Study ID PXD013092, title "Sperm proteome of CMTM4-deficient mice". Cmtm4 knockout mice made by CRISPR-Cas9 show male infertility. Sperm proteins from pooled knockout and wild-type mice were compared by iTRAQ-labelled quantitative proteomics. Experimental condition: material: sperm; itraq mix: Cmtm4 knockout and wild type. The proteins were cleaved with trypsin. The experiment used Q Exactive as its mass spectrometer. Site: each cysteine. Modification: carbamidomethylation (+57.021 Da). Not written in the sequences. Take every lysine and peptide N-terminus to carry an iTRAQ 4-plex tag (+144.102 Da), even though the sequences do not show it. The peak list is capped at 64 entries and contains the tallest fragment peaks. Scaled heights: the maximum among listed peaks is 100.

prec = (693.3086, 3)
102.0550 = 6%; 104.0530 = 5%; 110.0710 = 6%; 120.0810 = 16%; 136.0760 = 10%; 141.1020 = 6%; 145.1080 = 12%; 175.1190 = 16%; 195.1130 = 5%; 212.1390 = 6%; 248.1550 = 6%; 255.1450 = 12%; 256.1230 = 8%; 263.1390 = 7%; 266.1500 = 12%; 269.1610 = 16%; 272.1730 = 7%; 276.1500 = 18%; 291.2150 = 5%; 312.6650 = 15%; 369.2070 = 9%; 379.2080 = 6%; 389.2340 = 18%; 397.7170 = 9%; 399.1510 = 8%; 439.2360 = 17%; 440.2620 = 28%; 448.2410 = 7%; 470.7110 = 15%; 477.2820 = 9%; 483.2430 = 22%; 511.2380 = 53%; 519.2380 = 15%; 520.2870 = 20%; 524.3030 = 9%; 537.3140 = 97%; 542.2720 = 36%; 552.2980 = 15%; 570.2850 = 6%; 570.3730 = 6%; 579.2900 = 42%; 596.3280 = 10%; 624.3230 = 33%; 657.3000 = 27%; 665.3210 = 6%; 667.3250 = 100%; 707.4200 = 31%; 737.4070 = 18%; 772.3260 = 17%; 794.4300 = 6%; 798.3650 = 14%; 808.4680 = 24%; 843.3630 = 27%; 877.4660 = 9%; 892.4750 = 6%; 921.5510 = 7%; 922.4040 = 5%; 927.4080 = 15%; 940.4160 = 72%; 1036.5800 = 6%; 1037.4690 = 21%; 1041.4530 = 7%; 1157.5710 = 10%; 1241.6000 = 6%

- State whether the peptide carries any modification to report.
  No reportable modification.

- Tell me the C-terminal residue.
  R (arginine).

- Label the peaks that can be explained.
  immonium E (102.0550) | immonium M (104.0530) | immonium F (120.0810) | immonium Y (136.0760) | tag ion (145.1080) | y1 (175.1190) | internal PP (195.1130) | a1 (248.1550) | internal PPA (266.1500) | b1 (276.1500) | y3 (379.2080) | b2 (389.2340) | internal PADD (399.1510) | y8²⁺ (470.7110) | y9²⁺ (519.2380) | a3 (524.3030) | y4 (542.2720) | b3 (552.2980) | y5 (657.3000) | b4 (667.3250) | y6 (772.3260) | b5 (798.3650) | y7 (843.3630) | y8-H2O (922.4040) | b6 (927.4080) | y8 (940.4160) | y9 (1037.4690) | b7 (1041.4530)

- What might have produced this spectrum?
  MLYDMENPPADDYFGR, confident, 99%

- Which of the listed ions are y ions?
  y1, y3, y4, y5, y6, y7, y8 and y9.

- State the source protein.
  Lipoma-preferred partner homolog (Lpp, Q8BFW7), residues 401 to 416.

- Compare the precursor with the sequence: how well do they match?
  The error is -0.2 ppm, given a calculated m/z of 693.3087.